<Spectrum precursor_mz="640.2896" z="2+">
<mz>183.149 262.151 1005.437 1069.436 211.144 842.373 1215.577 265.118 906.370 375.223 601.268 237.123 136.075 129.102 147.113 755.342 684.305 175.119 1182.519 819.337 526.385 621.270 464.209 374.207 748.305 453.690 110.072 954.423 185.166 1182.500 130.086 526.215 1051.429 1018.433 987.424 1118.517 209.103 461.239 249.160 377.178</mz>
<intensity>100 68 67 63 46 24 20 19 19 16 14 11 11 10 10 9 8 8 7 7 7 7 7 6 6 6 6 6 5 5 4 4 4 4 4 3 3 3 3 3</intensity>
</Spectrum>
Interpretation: PIYSAM(ox)HSDSR
ID confidence: very high, 99%
Molecular formula: C53H82N16O19S | Precursor error: -1.3 ppm | Intensity explained: 80% | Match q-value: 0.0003 | Source protein: Crystallin, beta A1b (cryba1b, Q6DGY4) | Residues: 98-108 | Order taken from the database: none
Annotated peaks: 175.119 (y1), 262.151 (y2), 377.178 (y3), 464.209 (y4), 601.268 (y5), 748.305 (y6), 819.337 (y7), 906.370 (y8), 453.690 (y8++), 1069.436 (y9), 1182.519 (y10), 211.144 (b2), 374.207 (b3), 461.239 (b4), 1018.433 (b9), 684.305 (y6-CH4SO), 755.342 (y7-CH4SO), 842.373 (y8-CH4SO), 1005.437 (y9-CH4SO), 1051.429 (y9-H2O), 526.215 (y9-H2O++), 1118.517 (y10-CH4SO), 183.149 (a2), 110.072 (imm. H), 136.075 (imm. Y)

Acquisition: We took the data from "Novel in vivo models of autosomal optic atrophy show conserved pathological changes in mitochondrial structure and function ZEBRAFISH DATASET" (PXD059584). Sample from Danio rerio. Conditions of this sample: material: larval heads. The proteins had been digested by trypsin. The experiment used Q Exactive as its mass spectrometer. Fragments with a clear isotope pattern were recalculated as singly charged ions.